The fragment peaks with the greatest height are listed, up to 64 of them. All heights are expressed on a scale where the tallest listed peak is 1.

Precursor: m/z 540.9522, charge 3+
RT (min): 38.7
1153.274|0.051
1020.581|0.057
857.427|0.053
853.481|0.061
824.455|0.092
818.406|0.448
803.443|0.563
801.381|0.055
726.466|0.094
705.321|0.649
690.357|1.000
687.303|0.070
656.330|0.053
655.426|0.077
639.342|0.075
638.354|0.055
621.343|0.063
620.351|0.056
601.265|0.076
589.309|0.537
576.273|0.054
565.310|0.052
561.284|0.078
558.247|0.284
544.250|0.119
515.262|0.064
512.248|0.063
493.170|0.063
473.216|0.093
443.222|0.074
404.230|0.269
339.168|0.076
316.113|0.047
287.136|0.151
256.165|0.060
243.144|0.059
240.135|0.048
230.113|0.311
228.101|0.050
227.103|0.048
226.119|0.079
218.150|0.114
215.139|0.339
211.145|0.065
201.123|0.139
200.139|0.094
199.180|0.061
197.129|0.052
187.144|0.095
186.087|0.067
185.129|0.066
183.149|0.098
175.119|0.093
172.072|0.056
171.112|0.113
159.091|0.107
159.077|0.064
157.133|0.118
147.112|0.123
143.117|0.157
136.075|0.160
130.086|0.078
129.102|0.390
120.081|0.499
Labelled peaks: 120.081 is imm F, 129.102 is y1-H2O, 130.086 is y1-NH3, 147.112 is y1, 159.077 is int(TG), 159.091 is imm W, 186.087 is int(GQ), 187.144 is int(IT-CO), 197.129 is int(IT-H2O), 200.139 is y2-H2O, 201.123 is y2-NH3, 215.139 is int(IT), 218.150 is y2, 226.119 is b2-NH3, 243.144 is b2, 287.136 is int(TGQ), 316.113 is int(EAD), 404.230 is y3, 443.222 is b4, 473.216 is int(TGQW), 515.262 is y4-NH3, 558.247 is b5, 589.309 is y5, 687.303 is b6-H2O, 690.357 is y6, 705.321 is b6, 801.381 is b7-NH3, 803.443 is y7, 818.406 is b7
Ranking: {"NKEADFIITGQWAK": "99%"}
Elemental formula: C74H113N19O22
Calculated monoisotopic mass: 1619.8308 Da
Precursor error: +2.5 ppm
Matched intensity: 70%
Bond coverage: 10 of 13
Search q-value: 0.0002
Taxon: Anaerostipes caccae
Residues whose order the peaks leave open: N1-K2, E3-A4, G10-Q11

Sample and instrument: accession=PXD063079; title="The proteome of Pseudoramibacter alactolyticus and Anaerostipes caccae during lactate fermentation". The study's record names Anaerostipes caccae and Pseudoramibacter alactolyticus. The peptides result from digestion with trypsin. Precursors were fragmented using HCD; instrument: Q Exactive.